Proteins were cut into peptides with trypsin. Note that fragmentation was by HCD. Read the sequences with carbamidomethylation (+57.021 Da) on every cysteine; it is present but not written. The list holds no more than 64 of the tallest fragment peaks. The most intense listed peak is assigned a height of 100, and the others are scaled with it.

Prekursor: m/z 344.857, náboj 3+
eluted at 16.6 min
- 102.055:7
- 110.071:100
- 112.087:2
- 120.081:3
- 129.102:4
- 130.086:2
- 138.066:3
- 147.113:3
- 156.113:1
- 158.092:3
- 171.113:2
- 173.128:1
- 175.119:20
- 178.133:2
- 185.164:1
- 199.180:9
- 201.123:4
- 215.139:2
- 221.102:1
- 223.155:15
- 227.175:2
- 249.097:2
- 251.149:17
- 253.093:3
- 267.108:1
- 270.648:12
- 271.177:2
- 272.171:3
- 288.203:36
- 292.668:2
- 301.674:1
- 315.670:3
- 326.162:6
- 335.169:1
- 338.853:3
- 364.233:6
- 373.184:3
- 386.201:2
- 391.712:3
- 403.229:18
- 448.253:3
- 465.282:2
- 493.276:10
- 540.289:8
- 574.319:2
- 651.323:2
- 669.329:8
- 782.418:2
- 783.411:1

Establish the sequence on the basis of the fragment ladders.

The neutral mass of the precursor (m/z 344.857, 3+) is 1031.549 Da.

y series, read from the C-terminus, beginning at water plus a proton (19.018):
y1 175.119: +156.101 = R
y2 288.203: +113.084 = L/I
y3 403.229: +115.026 = D
y4 540.289: +137.060 = H
y5 669.329: +129.040 = E
y6 782.418: +113.089 = L/I
What remains between the final y ion and the whole peptide (MH+)? 250.14 = possibly H + L/I

Series: b; read from: N-terminus; start: a proton (1.007):
b2 251.149: +250.142 = possibly H + L/I
b3 364.233: +113.084 = L/I
b4 493.276: +129.043 = E

These steps get as far as <250.142>LEHDLR, leaving the gaps open. L = Leu or Ile.

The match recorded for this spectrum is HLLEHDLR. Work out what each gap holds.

The gap of 250.142 is HL, calculated 250.143.
Total: 1031.551 Da calculated, 1031.549 Da from the precursor.

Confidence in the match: 99%
Fragment matches: 102.055 is imm E; 110.071 is imm H; 112.087 is imm R-NH3; 158.092 is y1-NH3; 175.119 is y1; 199.180 is LL-CO internal; 223.155 is a2; 227.175 is LL internal; 249.097 is EH-H2O internal; 251.149 is b2; 253.093 is HD internal; 267.108 is EH internal; 270.648 is y4(2+); 271.177 is y2-NH3; 288.203 is y2; 315.670 is b5(2+); 326.162 is y5-H2O(2+); 335.169 is y5(2+); 338.853 is prec-H2O(3+); 364.233 is b3; 373.184 is b6(2+); 386.201 is y3-NH3; 391.712 is y6(2+); 403.229 is y3; 448.253 is y7(2+); 465.282 is a4; 493.276 is b4; 540.289 is y4; 651.323 is y5-H2O; 669.329 is y5; 782.418 is y6